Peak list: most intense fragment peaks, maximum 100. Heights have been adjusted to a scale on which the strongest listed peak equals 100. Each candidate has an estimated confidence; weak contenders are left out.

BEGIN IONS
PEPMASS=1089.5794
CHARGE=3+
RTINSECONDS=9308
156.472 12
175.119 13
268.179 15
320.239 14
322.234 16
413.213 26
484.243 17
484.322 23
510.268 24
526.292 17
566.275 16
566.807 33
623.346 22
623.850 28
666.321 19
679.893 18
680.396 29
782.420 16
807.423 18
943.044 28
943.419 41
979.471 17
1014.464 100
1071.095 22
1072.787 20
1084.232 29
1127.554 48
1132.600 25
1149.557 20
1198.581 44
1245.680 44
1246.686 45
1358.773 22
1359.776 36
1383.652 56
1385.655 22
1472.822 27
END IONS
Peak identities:
175.119	y1 +R
666.321	y5
943.419	y7 +NY
1014.464	y8 +A
1127.554	y9 +I
1198.581	y10 +A
1383.652	y12 +GQ
510.268	b9^2
1132.600	b10 +L
566.807	b10^2
1245.680	b11 +I
623.346	b11^2
1358.773	b12 +I
679.893	b12^2
413.213	internal NLGQ
623.850	b11^2 M+1
680.396	b12^2 M+1
1246.686	b11 M+1
Ranking:
* ILGIDQQHNLIIIGAGNLGQAIANYTNFER	90%
Molecular formula: C145H232N42O44
Calculated mass: 3265.7208 Da
Order not fixed by the main ion series: I1-N9, I13-L18, G19-Q20, N24-Y25, T26-E29

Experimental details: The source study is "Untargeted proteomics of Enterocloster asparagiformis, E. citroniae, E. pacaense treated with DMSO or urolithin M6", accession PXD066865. The protein sample was treated with trypsin for digestion. Spectrometer: Orbitrap Fusion.